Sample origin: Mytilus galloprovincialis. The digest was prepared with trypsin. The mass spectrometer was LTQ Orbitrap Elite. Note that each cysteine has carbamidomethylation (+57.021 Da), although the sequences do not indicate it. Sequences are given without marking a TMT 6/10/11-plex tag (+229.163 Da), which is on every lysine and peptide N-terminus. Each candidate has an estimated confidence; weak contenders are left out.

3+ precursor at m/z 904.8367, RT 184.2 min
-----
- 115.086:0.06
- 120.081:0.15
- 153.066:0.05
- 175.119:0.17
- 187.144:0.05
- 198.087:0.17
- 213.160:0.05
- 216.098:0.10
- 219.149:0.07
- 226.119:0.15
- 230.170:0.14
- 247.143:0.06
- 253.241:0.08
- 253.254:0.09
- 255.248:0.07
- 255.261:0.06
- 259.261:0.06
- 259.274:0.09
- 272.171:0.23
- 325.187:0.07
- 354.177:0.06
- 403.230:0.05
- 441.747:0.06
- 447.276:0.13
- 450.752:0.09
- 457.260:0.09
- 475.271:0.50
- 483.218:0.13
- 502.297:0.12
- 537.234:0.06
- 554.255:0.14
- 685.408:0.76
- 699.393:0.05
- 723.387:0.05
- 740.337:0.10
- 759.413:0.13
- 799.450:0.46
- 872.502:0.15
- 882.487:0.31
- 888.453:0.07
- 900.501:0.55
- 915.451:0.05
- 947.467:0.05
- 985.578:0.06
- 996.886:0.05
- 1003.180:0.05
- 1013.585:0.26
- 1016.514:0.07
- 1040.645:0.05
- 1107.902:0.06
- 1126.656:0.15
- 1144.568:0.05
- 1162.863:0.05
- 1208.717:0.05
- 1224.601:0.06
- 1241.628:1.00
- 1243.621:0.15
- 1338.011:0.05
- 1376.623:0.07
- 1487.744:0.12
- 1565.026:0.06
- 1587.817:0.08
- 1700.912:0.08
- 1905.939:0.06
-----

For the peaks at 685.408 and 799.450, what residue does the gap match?
They sit 114.042 apart, and that matches asparagine (N) (residue mass 114.043).

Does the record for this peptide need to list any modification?
None to report.

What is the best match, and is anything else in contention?
SGTPINTIIVFVPQQEAWVVER, very strong

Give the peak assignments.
{"y1": 175.119, "y3": 403.230, "y4": 502.297, "y6": 759.413, "y7": 888.453, "y8": 1016.514, "y9": 1144.568, "y10": 1241.628, "y12": 1487.744, "b3": 475.271, "b5": 685.408, "b6": 799.450, "b7": 900.501, "b8": 1013.585, "b9": 1126.656, "y10-NH3": 1224.601, "b3-H2O": 457.260, "b7-H2O": 882.487, "b10-NH3": 1208.717, "a3": 447.276, "a7": 872.502, "int. NT-H2O": 198.087, "int. IV": 213.160, "int. NT": 216.098, "int. VF-CO": 219.149, "int. PQ": 226.119, "int. VF": 247.143, "int. PIN": 325.187, "int. PQQ": 354.177, "int. PQQE": 483.218, "int. PQQEA": 554.255, "int. PQQEAW": 740.337, "imm. F": 120.081, "intact tag": 230.170}

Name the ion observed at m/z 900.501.
mz=900.501; ion=b7; description=the first 7 residues (SGTPINT), charge 1+

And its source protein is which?
Band 7 domain-containing protein (MGAL_10B024861, A0A8B6C4D5), residues 29 to 50.

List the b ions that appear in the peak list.
b3, b5, b6, b7, b8 and b9.

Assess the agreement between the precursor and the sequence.
The calculated value is m/z 904.8356, and the resulting error is +1.2 ppm.